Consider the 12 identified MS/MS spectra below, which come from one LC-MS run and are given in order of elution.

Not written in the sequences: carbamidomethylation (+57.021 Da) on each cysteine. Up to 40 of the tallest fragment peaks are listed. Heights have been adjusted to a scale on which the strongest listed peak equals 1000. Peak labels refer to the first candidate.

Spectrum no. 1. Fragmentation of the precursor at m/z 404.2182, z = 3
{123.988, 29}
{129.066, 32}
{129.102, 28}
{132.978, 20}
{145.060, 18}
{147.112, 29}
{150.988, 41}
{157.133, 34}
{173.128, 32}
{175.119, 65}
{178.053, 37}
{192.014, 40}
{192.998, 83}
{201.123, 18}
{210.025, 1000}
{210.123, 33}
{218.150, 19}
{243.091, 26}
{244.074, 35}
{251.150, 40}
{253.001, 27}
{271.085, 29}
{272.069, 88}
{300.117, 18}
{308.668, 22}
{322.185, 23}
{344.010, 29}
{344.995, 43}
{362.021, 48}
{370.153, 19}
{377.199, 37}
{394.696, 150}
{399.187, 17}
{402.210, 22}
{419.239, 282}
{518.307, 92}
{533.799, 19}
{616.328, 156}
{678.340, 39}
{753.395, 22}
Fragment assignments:
* 147.11 = y1 +K
* 218.15 = y2 +A
* 616.33 = y6
* 308.67 = y6++
* 753.40 = y7 +H
* 377.20 = y7++
* 533.80 = y10++ +SLL
* 145.06 = b2 +GS
* 129.10 = y1-H2O
* 201.12 = y2-NH3
Candidate: GSSLLHPSDVAK, probability 90%

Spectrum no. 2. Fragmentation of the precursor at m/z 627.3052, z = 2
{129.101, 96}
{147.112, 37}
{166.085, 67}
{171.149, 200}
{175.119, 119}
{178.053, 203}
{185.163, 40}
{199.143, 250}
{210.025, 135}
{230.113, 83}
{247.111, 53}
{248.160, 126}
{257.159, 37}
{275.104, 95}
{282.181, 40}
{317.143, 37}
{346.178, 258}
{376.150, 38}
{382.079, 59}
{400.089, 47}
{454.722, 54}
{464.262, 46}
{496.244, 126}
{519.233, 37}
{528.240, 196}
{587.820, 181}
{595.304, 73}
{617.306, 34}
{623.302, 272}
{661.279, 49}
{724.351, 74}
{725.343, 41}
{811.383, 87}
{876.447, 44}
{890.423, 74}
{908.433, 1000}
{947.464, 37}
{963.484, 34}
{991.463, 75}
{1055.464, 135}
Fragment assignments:
* 147.11 = y1 +K
* 248.16 = y2 +T
* 623.30 = y5 +PYD
* 724.35 = y6 +T
* 811.38 = y7 +S
* 908.43 = y8 +P
* 454.72 = y8++
* 1055.46 = y9 +M(+15.99)
* 528.24 = y9++
* 199.14 = b2 +VV
* 346.18 = b3 +M(+15.99)
* 129.10 = y1-H2O
* 890.42 = y8-H2O
* 519.23 = y9-H2O++
* 282.18 = b3-CH4SO
* 171.15 = a2
* 595.30 = precursor-CH4SO++
* 247.11 = internal VM(+15.99)
* 376.15 = internal PYD
* 661.28 = internal PSTPYD
Candidate: VVM(+15.99)PSTPYDTK, probability 99%

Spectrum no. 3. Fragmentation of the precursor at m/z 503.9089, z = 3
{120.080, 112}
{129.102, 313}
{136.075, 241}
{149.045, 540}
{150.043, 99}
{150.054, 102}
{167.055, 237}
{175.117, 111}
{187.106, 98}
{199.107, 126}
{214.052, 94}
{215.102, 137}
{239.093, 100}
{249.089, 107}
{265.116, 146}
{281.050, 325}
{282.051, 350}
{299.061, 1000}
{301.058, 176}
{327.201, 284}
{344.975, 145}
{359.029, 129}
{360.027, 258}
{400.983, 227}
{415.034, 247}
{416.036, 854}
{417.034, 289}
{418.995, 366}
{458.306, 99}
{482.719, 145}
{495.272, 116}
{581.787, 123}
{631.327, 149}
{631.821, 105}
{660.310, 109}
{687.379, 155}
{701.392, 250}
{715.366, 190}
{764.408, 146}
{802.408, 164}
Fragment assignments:
* 175.12 = y1 +R
* 482.72 = y8++
* 581.79 = y10++ +VV
* 631.33 = y11++ +V
* 249.09 = b2 +TM(+15.99)
* 120.08 = immonium F
Candidate: TM(+15.99)VVVTHEM(+15.99)GFAR, probability 90%

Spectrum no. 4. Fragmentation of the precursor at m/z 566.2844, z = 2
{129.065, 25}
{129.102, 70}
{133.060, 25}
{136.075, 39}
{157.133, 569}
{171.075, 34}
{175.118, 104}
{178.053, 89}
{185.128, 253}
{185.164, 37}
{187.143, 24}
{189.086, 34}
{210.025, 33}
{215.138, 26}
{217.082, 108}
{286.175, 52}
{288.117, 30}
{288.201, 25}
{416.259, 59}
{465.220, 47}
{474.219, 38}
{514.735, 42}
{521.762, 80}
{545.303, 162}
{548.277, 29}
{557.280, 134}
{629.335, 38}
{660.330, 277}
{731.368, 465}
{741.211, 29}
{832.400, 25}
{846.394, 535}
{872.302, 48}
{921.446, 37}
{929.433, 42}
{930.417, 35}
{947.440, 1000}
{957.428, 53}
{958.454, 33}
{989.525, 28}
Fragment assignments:
* 175.12 = y1 +R
* 288.20 = y2 +I
* 416.26 = y3 +Q
* 545.30 = y4 +E
* 660.33 = y5 +D
* 731.37 = y6 +A
* 846.39 = y7 +D
* 947.44 = y8 +T
* 474.22 = y8++
* 185.13 = b2 +AL
* 286.18 = b3 +T
* 929.43 = y8-H2O
* 930.42 = y8-NH3
* 465.22 = y8-H2O++
* 521.76 = y9-H2O++
* 157.13 = a2
* 557.28 = precursor-H2O++
* 187.14 = internal LT-CO
* 189.09 = internal TD-CO
* 215.14 = internal LT
* 217.08 = internal TD
* 288.12 = internal TDA
Candidate: ALTDADEQIR, probability 99%

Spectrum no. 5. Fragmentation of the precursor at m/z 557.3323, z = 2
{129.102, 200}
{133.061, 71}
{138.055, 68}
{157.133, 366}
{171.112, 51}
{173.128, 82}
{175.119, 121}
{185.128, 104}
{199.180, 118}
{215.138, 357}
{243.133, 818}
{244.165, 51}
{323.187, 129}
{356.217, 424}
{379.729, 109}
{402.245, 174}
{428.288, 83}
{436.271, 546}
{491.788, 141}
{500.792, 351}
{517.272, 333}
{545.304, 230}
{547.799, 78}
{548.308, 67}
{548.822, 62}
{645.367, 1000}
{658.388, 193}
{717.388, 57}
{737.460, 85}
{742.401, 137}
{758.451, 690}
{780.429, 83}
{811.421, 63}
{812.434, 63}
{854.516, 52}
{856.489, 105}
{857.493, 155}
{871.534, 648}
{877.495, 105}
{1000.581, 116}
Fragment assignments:
* 175.12 = y1 +R
* 402.25 = y3 +NI
* 517.27 = y4 +D
* 645.37 = y5 +K
* 323.19 = y5++
* 758.45 = y6 +I
* 379.73 = y6++
* 871.53 = y7 +L
* 436.27 = y7++
* 1000.58 = y8 +E
* 500.79 = y8++
* 243.13 = b2 +LE
* 356.22 = b3 +L
* 854.52 = y7-NH3
* 491.79 = y8-H2O++
* 215.14 = a2
* 548.82 = precursor-NH3++
Candidate: LELIKDNIR, probability 99%

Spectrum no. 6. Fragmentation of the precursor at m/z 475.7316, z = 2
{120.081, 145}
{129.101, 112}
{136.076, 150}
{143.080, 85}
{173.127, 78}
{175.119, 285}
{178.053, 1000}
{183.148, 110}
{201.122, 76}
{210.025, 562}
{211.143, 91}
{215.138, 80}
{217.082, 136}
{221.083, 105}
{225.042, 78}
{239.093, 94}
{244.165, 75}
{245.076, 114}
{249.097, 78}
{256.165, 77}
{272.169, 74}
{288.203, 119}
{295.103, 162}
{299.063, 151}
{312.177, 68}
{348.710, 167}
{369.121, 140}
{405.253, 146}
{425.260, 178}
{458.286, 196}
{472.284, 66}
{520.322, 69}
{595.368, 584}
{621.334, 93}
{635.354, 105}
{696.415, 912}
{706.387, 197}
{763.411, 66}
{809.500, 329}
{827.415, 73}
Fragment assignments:
* 175.12 = y1 +R
* 520.32 = y4 +VFV
* 635.35 = y5 +D
* 706.39 = y6 +A
* 245.08 = b2 +DE
* 217.08 = a2
* 120.08 = immonium F
Candidate: DEADVFVR, probability 90%

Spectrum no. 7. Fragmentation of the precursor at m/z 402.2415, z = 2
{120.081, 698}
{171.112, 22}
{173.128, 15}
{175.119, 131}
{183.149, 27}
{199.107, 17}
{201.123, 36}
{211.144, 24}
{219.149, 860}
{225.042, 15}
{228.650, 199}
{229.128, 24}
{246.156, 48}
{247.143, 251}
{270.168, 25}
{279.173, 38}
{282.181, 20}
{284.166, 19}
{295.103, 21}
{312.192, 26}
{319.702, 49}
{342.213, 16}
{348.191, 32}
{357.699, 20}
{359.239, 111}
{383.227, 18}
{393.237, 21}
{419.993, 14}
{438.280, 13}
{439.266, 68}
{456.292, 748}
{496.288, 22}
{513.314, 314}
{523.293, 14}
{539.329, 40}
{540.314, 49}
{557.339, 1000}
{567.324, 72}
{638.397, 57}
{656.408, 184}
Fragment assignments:
* 175.12 = y1 +R
* 246.16 = y2 +A
* 359.24 = y3 +L
* 456.29 = y4 +P
* 228.65 = y4++
* 557.34 = y5 +T
* 279.17 = y5++
* 656.41 = y6 +V
* 247.14 = b2 +FV
* 348.19 = b3 +T
* 229.13 = y2-NH3
* 342.21 = y3-NH3
* 438.28 = y4-H2O
* 439.27 = y4-NH3
* 539.33 = y5-H2O
* 270.17 = y5-H2O++
* 638.40 = y6-H2O
* 319.70 = y6-H2O++
* 540.31 = b5-H2O
* 219.15 = a2
* 393.24 = precursor-H2O++
* 171.11 = internal TP-CO
* 173.13 = internal VT-CO
* 183.15 = internal PL-CO
* 199.11 = internal TP
* 201.12 = internal VT
* 211.14 = internal PL
* 282.18 = internal PLA
* 312.19 = internal TPL
* 383.23 = internal TPLA
* 120.08 = immonium F
Candidate: FVTPLAR, probability 99%

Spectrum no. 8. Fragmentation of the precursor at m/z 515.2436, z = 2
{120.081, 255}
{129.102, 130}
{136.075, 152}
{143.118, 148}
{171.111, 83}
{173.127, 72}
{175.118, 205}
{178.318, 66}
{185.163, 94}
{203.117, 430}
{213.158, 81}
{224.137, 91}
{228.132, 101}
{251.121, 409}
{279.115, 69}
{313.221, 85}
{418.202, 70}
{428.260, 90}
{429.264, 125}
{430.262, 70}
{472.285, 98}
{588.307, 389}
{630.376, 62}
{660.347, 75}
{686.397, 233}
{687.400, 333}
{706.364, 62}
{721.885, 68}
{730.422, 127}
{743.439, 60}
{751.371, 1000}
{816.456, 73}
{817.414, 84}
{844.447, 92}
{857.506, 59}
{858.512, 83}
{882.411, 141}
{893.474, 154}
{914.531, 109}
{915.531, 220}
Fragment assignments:
* 175.12 = y1 +R
* 418.20 = y3 +NE
* 588.31 = y5 +GI
* 751.37 = y6 +Y
* 882.41 = y7 +M
* 279.12 = b2 +FM
* 251.12 = a2
* 143.12 = internal GI-CO
* 171.11 = internal GI
* 228.13 = internal IN
* 120.08 = immonium F
* 136.08 = immonium Y
Candidate: FMYGINER, probability 99%

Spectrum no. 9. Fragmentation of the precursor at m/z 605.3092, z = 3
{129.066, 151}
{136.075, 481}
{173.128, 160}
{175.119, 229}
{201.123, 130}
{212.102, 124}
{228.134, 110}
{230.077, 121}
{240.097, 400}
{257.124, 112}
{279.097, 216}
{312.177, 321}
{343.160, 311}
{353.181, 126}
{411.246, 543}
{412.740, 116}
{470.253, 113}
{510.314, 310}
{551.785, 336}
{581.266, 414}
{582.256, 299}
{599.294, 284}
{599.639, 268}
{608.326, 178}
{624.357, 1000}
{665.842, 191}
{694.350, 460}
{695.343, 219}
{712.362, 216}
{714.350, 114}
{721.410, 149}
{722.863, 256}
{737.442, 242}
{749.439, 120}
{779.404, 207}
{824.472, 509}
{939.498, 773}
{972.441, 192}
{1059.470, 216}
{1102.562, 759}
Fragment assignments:
* 175.12 = y1 +R
* 312.18 = y2 +H
* 411.25 = y3 +V
* 510.31 = y4 +V
* 624.36 = y5 +N
* 737.44 = y6 +L
* 824.47 = y7 +S
* 412.74 = y7++
* 939.50 = y8 +D
* 470.25 = y8++
* 1102.56 = y9 +Y
* 551.79 = y9++
* 608.33 = y10++ +I
* 665.84 = y11++ +D
* 722.86 = y12++ +N
* 779.40 = y13++ +L
* 257.12 = b2 +QQ
* 712.36 = b6
* 714.35 = y12-NH3++
* 240.10 = b2-NH3
* 353.18 = b3-NH3
* 581.27 = b5-H2O
* 582.26 = b5-NH3
* 694.35 = b6-H2O
* 972.44 = b8-H2O
* 1059.47 = b9-H2O
* 599.64 = precursor-NH3+++
* 173.13 = internal SL-CO
* 201.12 = internal SL
* 228.13 = internal LN
* 230.08 = internal ND
* 279.10 = internal YD
* 343.16 = internal LND
* 136.08 = immonium Y
Candidate: QQLNDIYDSLNVVHR, probability 99%

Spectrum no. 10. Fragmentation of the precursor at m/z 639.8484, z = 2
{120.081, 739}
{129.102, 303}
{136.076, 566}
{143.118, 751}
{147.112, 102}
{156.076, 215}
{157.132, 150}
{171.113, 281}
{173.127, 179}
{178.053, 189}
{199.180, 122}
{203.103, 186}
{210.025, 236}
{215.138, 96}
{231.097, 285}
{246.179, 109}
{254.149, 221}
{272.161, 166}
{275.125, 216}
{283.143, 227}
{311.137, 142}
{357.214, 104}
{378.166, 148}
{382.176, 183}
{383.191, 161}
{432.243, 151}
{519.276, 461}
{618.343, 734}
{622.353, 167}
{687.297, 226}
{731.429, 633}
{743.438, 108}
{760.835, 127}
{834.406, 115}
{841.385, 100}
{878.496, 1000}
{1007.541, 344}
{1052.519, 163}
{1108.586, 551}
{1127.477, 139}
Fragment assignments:
* 147.11 = y1 +K
* 246.18 = y2 +V
* 432.24 = y4 +GE
* 519.28 = y5 +S
* 618.34 = y6 +V
* 731.43 = y7 +I
* 878.50 = y8 +F
* 1007.54 = y9 +E
* 1108.59 = y10 +T
* 171.11 = b2 +GI
* 272.16 = b3 +T
* 129.10 = y1-H2O
* 357.21 = y3-H2O
* 254.15 = b3-H2O
* 383.19 = b4-H2O
* 143.12 = a2
* 203.10 = internal TE-CO
* 215.14 = internal IT
* 231.10 = internal TE
* 378.17 = internal TEF
* 120.08 = immonium F
Candidate: GITEFIVSGEVK, probability 99%

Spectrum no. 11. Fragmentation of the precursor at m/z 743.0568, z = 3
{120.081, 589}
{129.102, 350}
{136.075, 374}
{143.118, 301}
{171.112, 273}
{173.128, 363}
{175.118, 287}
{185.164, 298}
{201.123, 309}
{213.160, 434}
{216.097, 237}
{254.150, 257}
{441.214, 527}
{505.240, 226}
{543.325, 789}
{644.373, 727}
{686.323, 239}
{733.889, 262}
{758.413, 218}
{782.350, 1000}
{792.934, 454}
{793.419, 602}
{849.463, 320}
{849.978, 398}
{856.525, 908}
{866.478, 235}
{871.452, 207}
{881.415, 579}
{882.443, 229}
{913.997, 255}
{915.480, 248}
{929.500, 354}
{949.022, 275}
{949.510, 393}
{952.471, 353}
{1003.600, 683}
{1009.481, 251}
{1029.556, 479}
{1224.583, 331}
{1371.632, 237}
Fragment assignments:
* 175.12 = y1 +R
* 543.33 = y5
* 644.37 = y6 +T
* 856.53 = y8 +IV
* 1003.60 = y9 +F
* 782.35 = b7
* 881.42 = b8 +V
* 441.21 = b8++
* 952.47 = b9 +A
* 1009.48 = b10 +G
* 505.24 = b10++
* 1224.58 = b12 +SQ
* 1371.63 = b13 +F
* 686.32 = b13++
* 849.98 = y17-H2O++
* 882.44 = b17-H2O++
* 143.12 = internal VA-CO
* 171.11 = internal VA
* 173.13 = internal VT-CO
* 185.16 = internal IV-CO
* 201.12 = internal VT
* 213.16 = internal IV
* 216.10 = internal SQ
* 120.08 = immonium F
Candidate: HMLEAAEVAGSQFIVTPGITR, probability 90%

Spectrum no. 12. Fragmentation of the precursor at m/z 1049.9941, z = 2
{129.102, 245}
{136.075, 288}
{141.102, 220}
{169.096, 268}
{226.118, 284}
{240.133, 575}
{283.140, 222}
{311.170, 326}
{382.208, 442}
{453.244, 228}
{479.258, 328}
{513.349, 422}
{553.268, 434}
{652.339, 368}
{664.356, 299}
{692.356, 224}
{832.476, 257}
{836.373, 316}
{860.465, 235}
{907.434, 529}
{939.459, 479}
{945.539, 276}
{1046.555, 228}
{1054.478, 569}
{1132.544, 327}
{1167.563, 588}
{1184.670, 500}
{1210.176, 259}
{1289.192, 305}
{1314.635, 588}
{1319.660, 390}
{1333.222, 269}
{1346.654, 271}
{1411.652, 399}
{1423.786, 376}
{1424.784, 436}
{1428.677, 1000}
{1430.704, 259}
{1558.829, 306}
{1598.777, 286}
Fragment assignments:
* 553.27 = y5
* 652.34 = y6 +V
* 939.46 = y9 +TAD
* 1054.48 = y10 +D
* 1167.56 = y11 +I
* 1314.64 = y12 +F
* 1428.68 = y13 +N
* 1598.78 = y15 +GI
* 1411.65 = y13-NH3
* 136.08 = immonium Y
Candidate: AWDQGINFIDTADVYTGGR, probability 90%

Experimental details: The proteins were cleaved with trypsin. Instrument: LTQ Orbitrap Elite; fragmentation: HCD.